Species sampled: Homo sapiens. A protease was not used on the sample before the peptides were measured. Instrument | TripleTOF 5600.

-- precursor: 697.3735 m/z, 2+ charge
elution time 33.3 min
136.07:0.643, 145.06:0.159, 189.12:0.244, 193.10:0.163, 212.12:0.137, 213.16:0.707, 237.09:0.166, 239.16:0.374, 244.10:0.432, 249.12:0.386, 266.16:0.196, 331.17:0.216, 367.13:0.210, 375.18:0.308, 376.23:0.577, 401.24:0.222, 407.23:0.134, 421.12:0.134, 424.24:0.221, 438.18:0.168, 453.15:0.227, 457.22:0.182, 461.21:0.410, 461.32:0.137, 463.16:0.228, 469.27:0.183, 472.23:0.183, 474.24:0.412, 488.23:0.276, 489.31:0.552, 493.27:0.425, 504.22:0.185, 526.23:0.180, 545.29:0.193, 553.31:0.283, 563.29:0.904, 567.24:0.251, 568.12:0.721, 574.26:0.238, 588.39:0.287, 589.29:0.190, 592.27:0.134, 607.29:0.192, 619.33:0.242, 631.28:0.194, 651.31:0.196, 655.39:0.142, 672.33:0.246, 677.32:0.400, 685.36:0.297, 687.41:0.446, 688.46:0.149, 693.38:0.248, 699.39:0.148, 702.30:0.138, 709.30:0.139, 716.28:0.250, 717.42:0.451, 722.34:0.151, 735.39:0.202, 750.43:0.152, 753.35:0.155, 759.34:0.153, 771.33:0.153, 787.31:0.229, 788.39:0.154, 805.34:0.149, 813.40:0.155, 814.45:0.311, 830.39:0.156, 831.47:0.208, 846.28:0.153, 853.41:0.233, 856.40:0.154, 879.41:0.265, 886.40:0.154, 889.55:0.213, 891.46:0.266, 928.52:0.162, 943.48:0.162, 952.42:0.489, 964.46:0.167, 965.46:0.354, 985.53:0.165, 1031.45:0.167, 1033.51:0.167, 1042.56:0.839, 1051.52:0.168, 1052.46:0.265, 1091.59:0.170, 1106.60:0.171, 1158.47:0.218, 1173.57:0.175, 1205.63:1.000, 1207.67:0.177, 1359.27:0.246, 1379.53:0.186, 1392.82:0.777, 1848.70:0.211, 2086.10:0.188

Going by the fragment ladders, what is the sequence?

The neutral mass calculated from the precursor m/z 697.3735 and charge 2+ is 1392.732 Da.

y ions in order from the C-terminus, measured from water plus a proton (19.018):
y2 189.12: +170.10 = a gap that fits A + V, or G + L/I (order open)
y? 563.29: +374.17 = residues left unassigned
y? 677.32: +114.03 = N
Last y ion to whole peptide (MH+): 716.42 = residues left unassigned

From a start of one proton (1.007), the b ions read from the N-terminal end:
b2 213.16: +212.15 = a gap that fits L/I + V (order open)
b3 376.23: +163.07 = Y
b4 489.31: +113.08 = L/I
b5 588.39: +99.08 = V
b6 717.42: +129.03 = E
b7 831.47: +114.05 = N
b8 928.52: +97.05 = P
b9 985.53: +57.01 = G
b10 1042.56: +57.03 = G
b11 1205.63: +163.07 = Y
Gap from the last b ion to MH+ - H2O: 170.10 = a gap that fits A + V, or G + L/I (order open)

Together the steps give [212.15]YLVENPGGY[170.10], with each open stretch written as its mass. I and L are not distinguished.

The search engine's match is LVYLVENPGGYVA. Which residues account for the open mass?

212.15: LV, 212.152 by calculation
170.10: VA, 170.106 by calculation
Its calculated mass is 1392.729 Da, and the precursor gives 1392.732.

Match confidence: almost certain
Fragment ions:
136.07	immonium Y
189.12	y2
213.16	b2
376.23	b3
461.32	a4
474.24	internal PGGYV
489.31	b4
563.29	y6
588.39	b5
677.32	y7
717.42	b6
814.45	b7-NH3
831.47	b7
928.52	b8
985.53	b9
1042.56	b10
1205.63	b11